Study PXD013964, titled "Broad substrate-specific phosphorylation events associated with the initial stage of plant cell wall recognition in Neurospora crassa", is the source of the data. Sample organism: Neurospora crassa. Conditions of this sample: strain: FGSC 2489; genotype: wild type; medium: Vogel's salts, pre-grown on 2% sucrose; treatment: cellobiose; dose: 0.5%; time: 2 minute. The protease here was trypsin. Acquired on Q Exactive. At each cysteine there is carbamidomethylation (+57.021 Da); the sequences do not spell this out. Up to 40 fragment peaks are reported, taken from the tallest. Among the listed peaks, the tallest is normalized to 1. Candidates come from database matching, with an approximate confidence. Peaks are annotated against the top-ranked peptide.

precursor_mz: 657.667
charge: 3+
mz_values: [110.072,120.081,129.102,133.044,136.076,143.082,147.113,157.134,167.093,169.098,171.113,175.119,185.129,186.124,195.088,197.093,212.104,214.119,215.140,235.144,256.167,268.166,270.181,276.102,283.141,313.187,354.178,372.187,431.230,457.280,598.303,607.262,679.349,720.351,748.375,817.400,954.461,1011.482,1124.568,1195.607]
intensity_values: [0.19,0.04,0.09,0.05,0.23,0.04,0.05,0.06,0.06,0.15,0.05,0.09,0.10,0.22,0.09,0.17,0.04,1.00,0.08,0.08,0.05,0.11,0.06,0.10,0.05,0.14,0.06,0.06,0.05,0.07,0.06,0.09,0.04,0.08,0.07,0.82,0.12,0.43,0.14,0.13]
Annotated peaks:
m/z 110.072: immonium H
m/z 133.044: immonium C(cam)
m/z 136.076: immonium Y
m/z 157.134: internal AI-CO
m/z 167.093: internal GH-CO
m/z 171.113: internal VA
m/z 175.119: y1+
m/z 185.129: internal AI
m/z 186.124: a2+
m/z 195.088: internal GH
m/z 197.093: b2-NH3+
m/z 214.119: b2+
m/z 268.166: internal PLG
m/z 313.187: b3+
m/z 598.303: y12++
m/z 607.262: y6+
m/z 720.351: y7+
m/z 748.375: y16++
m/z 817.400: y8+
m/z 954.461: y9+
m/z 1011.482: y10+
m/z 1124.568: y11+
m/z 1195.607: y12+
Proposed peptide: VNVYGGSVAIGHPLGCSGAR
Reliability: 0.99
Cleavages seen: 11 of 19; Protein match: acetyl-CoA C-acetyltransferase (NCU02571, Q7SHP4); Organism: Neurospora crassa; Observed mass: 1969.979 Da